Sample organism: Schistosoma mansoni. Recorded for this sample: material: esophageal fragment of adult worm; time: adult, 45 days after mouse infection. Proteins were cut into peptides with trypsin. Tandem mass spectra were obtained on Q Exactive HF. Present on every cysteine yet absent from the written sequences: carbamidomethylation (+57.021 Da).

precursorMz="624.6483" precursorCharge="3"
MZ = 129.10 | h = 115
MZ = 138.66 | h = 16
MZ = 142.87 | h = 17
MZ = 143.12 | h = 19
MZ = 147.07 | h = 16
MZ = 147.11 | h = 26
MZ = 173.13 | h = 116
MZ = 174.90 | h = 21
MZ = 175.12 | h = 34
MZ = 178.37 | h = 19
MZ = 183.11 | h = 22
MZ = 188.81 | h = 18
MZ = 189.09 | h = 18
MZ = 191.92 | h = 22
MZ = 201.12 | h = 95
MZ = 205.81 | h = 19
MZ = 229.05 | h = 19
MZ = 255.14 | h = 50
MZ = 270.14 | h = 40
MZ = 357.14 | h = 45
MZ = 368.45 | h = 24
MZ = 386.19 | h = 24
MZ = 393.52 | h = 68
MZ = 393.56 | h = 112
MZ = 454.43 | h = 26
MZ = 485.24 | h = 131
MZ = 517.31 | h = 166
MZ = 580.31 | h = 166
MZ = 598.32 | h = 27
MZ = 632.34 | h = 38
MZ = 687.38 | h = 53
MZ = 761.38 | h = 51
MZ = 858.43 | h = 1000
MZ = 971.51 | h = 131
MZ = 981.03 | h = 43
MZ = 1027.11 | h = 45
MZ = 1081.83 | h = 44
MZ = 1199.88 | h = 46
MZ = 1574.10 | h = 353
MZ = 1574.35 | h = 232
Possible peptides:
1) ISSEPSGDKIPEDTQIR - 0.90
Molecular formula: C78H130N22O31 | Monoisotopic mass: 1870.9272 Da | Matched intensity: 54% | Bond coverage: 7 of 16 | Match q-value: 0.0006 | Protein match: Amine oxidase (A0A3Q0KSH7) | Taxon: Schistosoma mansoni | Stretches of unproven order: I1-S2, S3-K9, T14-I16
Peak annotations: {"173.13": "a2", "175.12": "y1", "183.11": "b2-H2O", "201.12": "b2", "270.14": "b3-H2O", "357.14": "internal PSGD", "485.24": "internal PSGDK", "517.31": "y4", "598.32": "internal PSGDKI", "632.34": "y5", "761.38": "y6", "858.43": "y7", "971.51": "y8"}